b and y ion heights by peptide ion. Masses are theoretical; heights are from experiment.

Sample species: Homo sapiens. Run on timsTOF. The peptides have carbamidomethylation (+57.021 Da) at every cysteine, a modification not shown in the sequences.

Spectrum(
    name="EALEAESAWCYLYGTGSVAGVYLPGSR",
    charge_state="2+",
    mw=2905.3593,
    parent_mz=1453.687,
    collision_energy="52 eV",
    ions=[(319.172, 20, "y3"), (416.225, 74, "y4"), (443.214, 85, "b4"), (514.251, 59, "b5"), (529.309, 40, "y5"), (643.293, 41, "b6"), (692.373, 100, "y6"), (801.362, 58, "b8"), (848.462, 73, "y8"), (919.500, 39, "y9"), (987.442, 50, "b9"), (1105.600, 68, "y11"), (1162.621, 48, "y12"), (1263.669, 24, "y13"), (1310.536, 62, "b11"), (1320.691, 27, "y14"), (1423.620, 28, "b12"), (1586.683, 53, "b13")]
)

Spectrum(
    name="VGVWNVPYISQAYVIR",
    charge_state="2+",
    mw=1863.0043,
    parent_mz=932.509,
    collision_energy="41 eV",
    ions=[(256.166, 27, "b3"), (288.203, 8, "y2"), (387.271, 24, "y3"), (442.245, 18, "b4"), (550.335, 19, "y4"), (556.288, 76, "b5"), (621.372, 17, "y5"), (655.356, 86, "b6"), (749.430, 23, "y6"), (752.409, 43, "b7"), (836.462, 29, "y7"), (915.472, 15, "b8"), (949.547, 17, "y8"), (1028.556, 11, "b9"), (1112.610, 16, "y9"), (1115.588, 5, "b10"), (1209.663, 100, "y10"), (1308.731, 13, "y11"), (1422.774, 9, "y12"), (1477.747, 9, "b13")]
)

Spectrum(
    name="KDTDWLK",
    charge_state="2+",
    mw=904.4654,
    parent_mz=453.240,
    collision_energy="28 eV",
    ions=[(260.197, 41, "y2"), (345.177, 46, "b3"), (446.276, 63, "y3"), (460.204, 34, "b4"), (561.303, 35, "y4"), (646.283, 53, "b5"), (662.351, 94, "y5"), (759.367, 37, "b6"), (777.378, 100, "y6")]
)